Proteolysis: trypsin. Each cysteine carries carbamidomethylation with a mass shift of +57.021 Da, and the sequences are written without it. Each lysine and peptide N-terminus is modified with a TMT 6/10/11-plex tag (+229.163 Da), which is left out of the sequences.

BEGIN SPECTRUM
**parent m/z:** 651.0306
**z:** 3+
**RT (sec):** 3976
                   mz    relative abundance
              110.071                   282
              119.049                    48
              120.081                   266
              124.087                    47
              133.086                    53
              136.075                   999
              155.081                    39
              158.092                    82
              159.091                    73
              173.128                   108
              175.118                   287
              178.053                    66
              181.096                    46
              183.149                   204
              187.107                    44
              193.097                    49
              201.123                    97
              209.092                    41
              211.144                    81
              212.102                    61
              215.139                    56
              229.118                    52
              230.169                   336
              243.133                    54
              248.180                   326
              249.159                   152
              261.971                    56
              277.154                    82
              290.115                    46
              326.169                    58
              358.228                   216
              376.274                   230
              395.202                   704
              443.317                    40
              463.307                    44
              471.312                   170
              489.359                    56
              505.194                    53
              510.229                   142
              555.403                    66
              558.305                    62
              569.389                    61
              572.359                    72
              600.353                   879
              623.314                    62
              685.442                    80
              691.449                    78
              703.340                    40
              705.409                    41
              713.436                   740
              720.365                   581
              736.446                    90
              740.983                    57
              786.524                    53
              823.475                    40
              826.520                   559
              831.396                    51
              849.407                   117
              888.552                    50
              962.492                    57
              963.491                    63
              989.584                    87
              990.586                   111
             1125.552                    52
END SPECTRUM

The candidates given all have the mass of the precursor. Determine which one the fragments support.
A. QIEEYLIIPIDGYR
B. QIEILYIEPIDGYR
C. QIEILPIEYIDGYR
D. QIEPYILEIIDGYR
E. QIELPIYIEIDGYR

Answer B: QIEILYIEPIDGYR.

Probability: 0.99
Fragment annotation: y1 at 175.118 | y3 at 395.202 | y4 at 510.229 | y5 at 623.314 | y6 at 720.365 | y7 at 849.407 | y8 at 962.492 | y9 at 1125.552 | b1 at 358.228 | b2 at 471.312 | b3 at 600.353 | b4 at 713.436 | b5 at 826.520 | b6 at 989.584 | y1-NH3 at 158.092 | y6-NH3 at 703.340 | y7-H2O at 831.396 | a2 at 443.317 | a3 at 572.359 | a4 at 685.442 | int PI-CO at 183.149 | int ID-CO at 201.123 | int PI at 211.144 | int IE-CO at 215.139 | int ID at 229.118 | int IE at 243.133 | int LY-CO at 249.159 | int LY at 277.154 | int PID at 326.169 | immonium Y at 136.075 | cleaved tag at 230.169 | y8 isotope at 963.491